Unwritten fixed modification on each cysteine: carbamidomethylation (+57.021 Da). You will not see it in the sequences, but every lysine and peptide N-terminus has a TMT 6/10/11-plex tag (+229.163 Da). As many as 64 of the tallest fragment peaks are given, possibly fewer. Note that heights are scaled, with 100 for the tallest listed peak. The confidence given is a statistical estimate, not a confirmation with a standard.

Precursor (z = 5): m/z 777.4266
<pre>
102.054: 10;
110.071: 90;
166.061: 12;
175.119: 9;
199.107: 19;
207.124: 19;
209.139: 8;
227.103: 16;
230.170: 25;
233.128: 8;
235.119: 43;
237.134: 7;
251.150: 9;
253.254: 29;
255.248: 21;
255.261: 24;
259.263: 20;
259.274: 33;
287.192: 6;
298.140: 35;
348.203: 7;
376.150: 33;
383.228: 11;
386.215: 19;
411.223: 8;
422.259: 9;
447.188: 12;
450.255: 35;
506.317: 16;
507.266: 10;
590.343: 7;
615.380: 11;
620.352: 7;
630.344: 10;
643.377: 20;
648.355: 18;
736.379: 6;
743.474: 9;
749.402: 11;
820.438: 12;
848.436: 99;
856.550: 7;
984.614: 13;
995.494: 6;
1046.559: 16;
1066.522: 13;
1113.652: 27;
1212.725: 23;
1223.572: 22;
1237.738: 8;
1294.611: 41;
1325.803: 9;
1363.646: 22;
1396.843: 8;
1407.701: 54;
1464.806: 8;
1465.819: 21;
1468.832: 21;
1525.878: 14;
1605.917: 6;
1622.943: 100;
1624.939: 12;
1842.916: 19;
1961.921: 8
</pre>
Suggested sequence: GYPTEAPYDAIHVGAAAPHLPEALVEQLKPGGR, 99%
Chemical formula: C171[13C]8H278N44[15N]2O50
Precursor mass error: +3.4 ppm
Explained intensity: 71%
Bonds covered: 19 of 32
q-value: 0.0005
Species: Mytilus galloprovincialis
Precursor neutral mass: 3882.097 Da
Fragment ions:
  175.119 y1
  386.215 y4
  743.474 y5
  856.550 y6
  984.614 y7
  1113.652 y8
  1212.725 y9
  1325.803 y10
  1396.843 y11
  1525.878 y12
  1622.943 y13
  287.192 b1
  450.255 b2
  648.355 b4
  848.436 b6
  1223.572 b9
  1294.611 b10
  1407.701 b11
  1842.916 b16
  1605.917 y13-NH3
  630.344 b4-H2O
  422.259 a2
  820.438 a6
  199.107 int PT
  207.124 int PH-CO
  209.139 int HV-CO
  227.103 int PE
  235.119 int PH
  237.134 int HV
  251.150 int IH
  298.140 int EAP
  348.203 int PHL
  376.150 int PYD
  411.223 int LPEA
  447.188 int APYD
  102.054 imm E
  110.071 imm H
  230.170 tag ion

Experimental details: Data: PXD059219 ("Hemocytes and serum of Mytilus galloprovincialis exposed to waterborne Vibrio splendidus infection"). Species: Mytilus galloprovincialis. The peptides result from digestion with trypsin. Instrument for these spectra: LTQ Orbitrap Elite.